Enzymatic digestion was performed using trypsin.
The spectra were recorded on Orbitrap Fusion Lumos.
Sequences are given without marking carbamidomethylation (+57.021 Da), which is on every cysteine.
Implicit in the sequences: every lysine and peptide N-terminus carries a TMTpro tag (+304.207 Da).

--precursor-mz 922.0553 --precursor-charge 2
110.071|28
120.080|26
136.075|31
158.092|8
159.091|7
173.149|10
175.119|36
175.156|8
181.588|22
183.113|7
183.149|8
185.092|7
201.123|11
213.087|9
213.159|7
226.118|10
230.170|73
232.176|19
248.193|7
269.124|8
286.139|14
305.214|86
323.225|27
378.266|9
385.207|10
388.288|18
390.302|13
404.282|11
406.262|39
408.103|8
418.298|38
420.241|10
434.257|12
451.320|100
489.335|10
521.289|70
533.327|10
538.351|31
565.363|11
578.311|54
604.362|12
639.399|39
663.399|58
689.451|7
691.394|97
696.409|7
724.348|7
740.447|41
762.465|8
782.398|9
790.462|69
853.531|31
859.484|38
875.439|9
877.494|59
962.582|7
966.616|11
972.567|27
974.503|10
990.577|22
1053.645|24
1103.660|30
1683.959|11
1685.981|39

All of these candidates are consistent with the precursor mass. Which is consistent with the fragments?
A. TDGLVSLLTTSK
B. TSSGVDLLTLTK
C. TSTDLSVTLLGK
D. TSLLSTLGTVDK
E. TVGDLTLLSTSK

Result: A, TDGLVSLLTTSK.

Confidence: very strong, 99%
Annotated peaks:
- 183.11: int SL-H2O
- 201.12: int SL
- 213.16: int LV
- 286.14: int DGL
- 305.21: tag ion
- 378.27: a1
- 385.21: int DGLV
- 406.26: b1
- 451.32: y1
- 521.29: b2
- 538.35: y2
- 578.31: b3
- 639.40: y3
- 663.40: a4
- 691.39: b4
- 740.45: y4
- 762.47: a5
- 790.46: b5
- 853.53: y5
- 859.48: b6-H2O
- 877.49: b6
- 962.58: a7
- 966.62: y6
- 972.57: b7-H2O
- 990.58: b7
- 1053.65: y7
- 1103.66: b8